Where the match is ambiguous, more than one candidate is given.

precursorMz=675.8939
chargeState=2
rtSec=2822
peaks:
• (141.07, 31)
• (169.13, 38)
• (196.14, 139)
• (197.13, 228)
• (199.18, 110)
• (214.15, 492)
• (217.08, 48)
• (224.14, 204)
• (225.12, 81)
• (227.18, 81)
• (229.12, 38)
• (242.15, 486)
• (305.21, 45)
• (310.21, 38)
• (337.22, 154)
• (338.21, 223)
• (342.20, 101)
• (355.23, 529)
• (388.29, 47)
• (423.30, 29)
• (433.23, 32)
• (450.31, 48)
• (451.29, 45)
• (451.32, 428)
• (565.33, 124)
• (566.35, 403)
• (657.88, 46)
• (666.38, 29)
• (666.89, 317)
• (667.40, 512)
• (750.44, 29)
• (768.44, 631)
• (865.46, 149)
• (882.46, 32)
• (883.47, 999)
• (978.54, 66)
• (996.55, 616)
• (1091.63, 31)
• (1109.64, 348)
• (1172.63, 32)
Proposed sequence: QLLLDTTDK[+304.2071]
Confidence in the match: almost certain
Elemental formula: C53[13C]7H104N12[15N]2O20 | Calculated monoisotopic mass: 1349.7727 Da | Error: +0.4 ppm | Explained intensity: 92% | Bond coverage: 7 of 8 | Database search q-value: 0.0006 | Protein match: Spectrin beta chain (Sptbn2, Q68FG2) | Position in protein: 1901-1909 | Neutral mass: 1349.773 Da | Order not fixed by the main ion series: Q1-L2
Annotation: [(451.32, "y1"), (566.35, "y2"), (667.40, "y3"), (768.44, "y4"), (883.47, "y5"), (996.55, "y6"), (1109.64, "y7"), (242.15, "b2"), (355.23, "b3"), (750.44, "y4-H2O"), (865.46, "y5-H2O"), (433.23, "y5-H2O++"), (978.54, "y6-H2O"), (1091.63, "y7-H2O"), (224.14, "b2-H2O"), (225.12, "b2-NH3"), (337.22, "b3-H2O"), (338.21, "b3-NH3"), (450.31, "b4-H2O"), (451.29, "b4-NH3"), (565.33, "b5-H2O"), (666.38, "b6-H2O"), (882.46, "b8-H2O"), (214.15, "a2"), (666.89, "precursor-H2O++"), (199.18, "LL-CO internal"), (217.08, "DT internal"), (227.18, "LL internal"), (229.12, "LD internal"), (342.20, "LLD internal"), (305.21, "intact tag")]

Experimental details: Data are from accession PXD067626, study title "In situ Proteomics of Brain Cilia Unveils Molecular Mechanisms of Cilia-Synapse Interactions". The sample was sourced from Mus musculus. Recorded for this sample: extract: streptavidin-enriched biotinylated proteins; fraction: fraction 3. Protease: trypsin. The experiment used HCD for fragmentation.